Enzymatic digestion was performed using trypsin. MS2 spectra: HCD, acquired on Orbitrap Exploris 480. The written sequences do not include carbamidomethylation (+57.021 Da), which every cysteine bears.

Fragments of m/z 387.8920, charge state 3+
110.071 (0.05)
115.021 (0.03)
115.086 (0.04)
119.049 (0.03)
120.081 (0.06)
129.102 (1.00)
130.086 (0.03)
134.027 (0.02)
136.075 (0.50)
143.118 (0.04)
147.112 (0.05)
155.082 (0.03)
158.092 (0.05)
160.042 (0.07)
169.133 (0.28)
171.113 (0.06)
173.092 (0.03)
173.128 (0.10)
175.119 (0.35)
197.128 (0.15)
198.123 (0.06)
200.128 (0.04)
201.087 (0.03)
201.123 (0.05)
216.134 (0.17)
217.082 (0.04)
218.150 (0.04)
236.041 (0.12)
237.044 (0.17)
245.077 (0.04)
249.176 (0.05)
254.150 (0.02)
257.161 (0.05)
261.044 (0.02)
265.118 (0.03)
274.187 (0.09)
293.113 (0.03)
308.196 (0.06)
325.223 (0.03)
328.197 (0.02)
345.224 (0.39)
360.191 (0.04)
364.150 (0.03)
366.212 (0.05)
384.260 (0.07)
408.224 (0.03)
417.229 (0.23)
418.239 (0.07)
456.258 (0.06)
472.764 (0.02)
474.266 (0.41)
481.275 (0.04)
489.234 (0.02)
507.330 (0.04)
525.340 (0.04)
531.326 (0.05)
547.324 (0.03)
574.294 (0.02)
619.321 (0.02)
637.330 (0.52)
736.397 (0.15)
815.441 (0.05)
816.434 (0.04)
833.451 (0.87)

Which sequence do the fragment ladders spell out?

Converting the precursor at m/z 387.8920 (3+) to neutral mass gives 1160.654 Da.

In the y series, reading runs from the C-terminus and begins at water plus a proton (19.018):
y1 175.119: +156.101 = R
y2 274.187: +99.068 = V
y3 345.224: +71.037 = A
y4 474.266: +129.042 = E
y5 637.330: +163.064 = Y
y6 736.397: +99.067 = V
y7 833.451: +97.054 = P
Mass difference, last y ion to MH+: 328.21 = a stretch that the mass alone does not identify

b ladder (N-terminus first), start = proton (1.007):
b2 201.123: +200.116 = a gap, perhaps L/I + S, or T + V
b(n) 525.340: +324.217 = a stretch that the mass alone does not identify

Given the precursor mass, the b ion at 201.123 and the y ion at 833.451 break bonds that are 128.09 apart: K

What the steps support is [200.116 Da]KPVYEAVR; they leave the rest open.

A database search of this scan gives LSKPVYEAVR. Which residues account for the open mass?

200.116: LS, 200.116 by calculation
Total: 1160.655 Da calculated, 1160.654 Da from the precursor.

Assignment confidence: 99%
Peaks accounted for:
136.075 imm. Y
143.118 int(AV-CO)
158.092 y(1)-NH3
169.133 int(PV-CO)
171.113 int(AV)
173.092 int(EA-CO)
173.128 a(2)
175.119 y(1)
197.128 int(PV)
198.123 int(SK-H2O)
201.087 int(EA)
201.123 b(2)
216.134 int(SK)
257.161 y(2)-NH3
265.118 int(YE-CO)
274.187 y(2)
293.113 int(YE)
325.223 int(KPV)
328.197 y(3)-NH3
345.224 y(3)
360.191 y(6)-NH3²⁺
364.150 int(YEA)
408.224 y(7)-H2O²⁺
417.229 y(7)²⁺
456.258 y(4)-H2O
472.764 y(8)-NH3²⁺
474.266 y(4)
481.275 y(8)²⁺
489.234 int(PVYE)
507.330 b(5)-H2O
525.340 b(5)
619.321 y(5)-H2O
637.330 y(5)
736.397 y(6)
815.441 y(7)-H2O
833.451 y(7)